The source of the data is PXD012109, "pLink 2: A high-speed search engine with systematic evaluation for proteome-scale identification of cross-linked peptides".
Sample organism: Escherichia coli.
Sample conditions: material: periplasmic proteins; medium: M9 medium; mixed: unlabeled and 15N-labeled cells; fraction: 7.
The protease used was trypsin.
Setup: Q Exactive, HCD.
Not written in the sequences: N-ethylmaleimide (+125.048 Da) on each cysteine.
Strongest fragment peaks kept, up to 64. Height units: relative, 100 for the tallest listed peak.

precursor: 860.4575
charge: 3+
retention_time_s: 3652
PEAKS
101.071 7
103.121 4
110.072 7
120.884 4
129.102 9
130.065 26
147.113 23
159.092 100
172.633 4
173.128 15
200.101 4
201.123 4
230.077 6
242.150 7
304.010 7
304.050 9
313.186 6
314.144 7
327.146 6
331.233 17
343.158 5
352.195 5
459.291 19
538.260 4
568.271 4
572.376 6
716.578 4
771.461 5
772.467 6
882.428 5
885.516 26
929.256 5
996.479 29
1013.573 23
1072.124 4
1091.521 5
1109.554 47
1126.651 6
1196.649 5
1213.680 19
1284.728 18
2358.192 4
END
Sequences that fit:
* ITHSTINDNIWASLQNAQIQALK: very strong
Modifications: none; Elemental formula: C113H183N33O36; Precursor error: +0.1 ppm; Matched intensity: 82%; Bond coverage: 14 of 22; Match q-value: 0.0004; Stretches of unproven order: I1-H3, S4-D8, A17-Q18, A21-L22
Ions assigned:
| m/z | ion |
|---|---|
| 101.071 | imm Q |
| 110.072 | imm H |
| 129.102 | y1-H2O+ |
| 147.113 | y1+ |
| 159.092 | imm W |
| 173.128 | internal SL-CO |
| 200.101 | internal AQ |
| 201.123 | internal SL |
| 230.077 | internal ND |
| 242.150 | internal LQ |
| 313.186 | internal AQI |
| 314.144 | internal QNA |
| 331.233 | y3+ |
| 343.158 | internal IND |
| 352.195 | b3+ |
| 459.291 | y4+ |
| 572.376 | y5+ |
| 771.461 | y7+ |
| 882.428 | b8+ |
| 885.516 | y8+ |
| 996.479 | b9+ |
| 1013.573 | y9+ |
| 1109.554 | b10+ |
| 1126.651 | y10+ |
| 1196.649 | y11-NH3+ |
| 1213.680 | y11+ |
| 1284.728 | y12+ |